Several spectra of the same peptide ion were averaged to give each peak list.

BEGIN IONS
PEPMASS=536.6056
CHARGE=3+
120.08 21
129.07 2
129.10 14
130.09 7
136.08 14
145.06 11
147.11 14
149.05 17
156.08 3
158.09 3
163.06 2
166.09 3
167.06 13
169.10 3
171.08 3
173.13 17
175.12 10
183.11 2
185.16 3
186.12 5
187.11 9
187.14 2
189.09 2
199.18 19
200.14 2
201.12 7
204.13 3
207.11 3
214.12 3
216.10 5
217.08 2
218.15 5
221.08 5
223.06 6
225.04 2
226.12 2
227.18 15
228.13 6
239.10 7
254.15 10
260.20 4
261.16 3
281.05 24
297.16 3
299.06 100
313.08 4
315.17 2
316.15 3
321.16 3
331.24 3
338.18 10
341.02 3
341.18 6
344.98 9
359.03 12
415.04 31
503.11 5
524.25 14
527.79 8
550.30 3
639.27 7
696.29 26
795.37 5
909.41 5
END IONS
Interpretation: AGVSASIINVGN(deam)GEYR
Confidence: very high, 99%
Modified residues: deamidation on N12 | Chemical formula: C68H110N20O25 | Calculated mass: 1606.7951 Da | Cleavages seen: 10 of 15 | Source protein: Flagellar hook-associated protein 2 (fliD, P24216) | Protein positions: 162-177 | Order taken from the database: A1-G2, A5-I8, G13-E14
Ions assigned: b(2) (129.07) | immonium Y (136.08) | y(1)-NH3 (158.09) | y(1) (175.12) | a(3) (200.14) | b(3) (228.13) | b(4)-H2O (297.16) | b(4) (315.17) | y(2)-NH3 (321.16) | y(2) (338.18) | y(4) (524.25) | y(5) (639.27) | y(6) (696.29) | y(7) (795.37) | y(8) (909.41)

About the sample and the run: Source species: Escherichia coli. The fragmentation method was HCD.